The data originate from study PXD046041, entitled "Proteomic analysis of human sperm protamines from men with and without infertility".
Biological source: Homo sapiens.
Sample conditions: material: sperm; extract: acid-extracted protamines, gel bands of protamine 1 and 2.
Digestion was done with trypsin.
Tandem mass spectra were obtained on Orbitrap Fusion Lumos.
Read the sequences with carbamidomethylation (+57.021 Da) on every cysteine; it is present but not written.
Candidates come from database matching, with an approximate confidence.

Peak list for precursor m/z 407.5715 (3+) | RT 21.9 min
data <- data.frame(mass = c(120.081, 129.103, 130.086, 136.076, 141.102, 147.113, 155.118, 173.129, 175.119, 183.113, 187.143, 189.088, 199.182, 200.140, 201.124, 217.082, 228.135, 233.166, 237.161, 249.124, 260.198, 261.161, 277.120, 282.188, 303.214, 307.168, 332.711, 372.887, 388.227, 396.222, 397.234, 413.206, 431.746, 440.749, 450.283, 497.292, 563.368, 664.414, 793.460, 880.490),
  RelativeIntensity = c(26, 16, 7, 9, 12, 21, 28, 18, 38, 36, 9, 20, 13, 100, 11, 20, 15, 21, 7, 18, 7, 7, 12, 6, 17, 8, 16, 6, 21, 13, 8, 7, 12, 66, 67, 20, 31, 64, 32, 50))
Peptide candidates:
* NLLSETIFKR (99%)
Elemental formula: C55H93N15O16; Bond coverage: 8 of 9; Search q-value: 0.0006; Protein's organism: Homo sapiens; Neutral mass: 1219.693 Da
Peaks accounted for:
m/z 120.081: imm F
m/z 173.129: int(LS-CO)
m/z 175.119: y1
m/z 183.113: int(LS-H2O)
m/z 189.088: int(SE-CO)
m/z 200.140: a2
m/z 201.124: int(LS)
m/z 217.082: int(SE)
m/z 228.135: b2
m/z 233.166: int(IF-CO)
m/z 261.161: int(IF)
m/z 282.188: y4 2+
m/z 303.214: y2
m/z 332.711: y5 2+
m/z 388.227: y6-H2O 2+
m/z 397.234: y6 2+
m/z 431.746: y7-H2O 2+
m/z 440.749: y7 2+
m/z 450.283: y3
m/z 497.292: y8 2+
m/z 563.368: y4
m/z 664.414: y5
m/z 793.460: y6
m/z 880.490: y7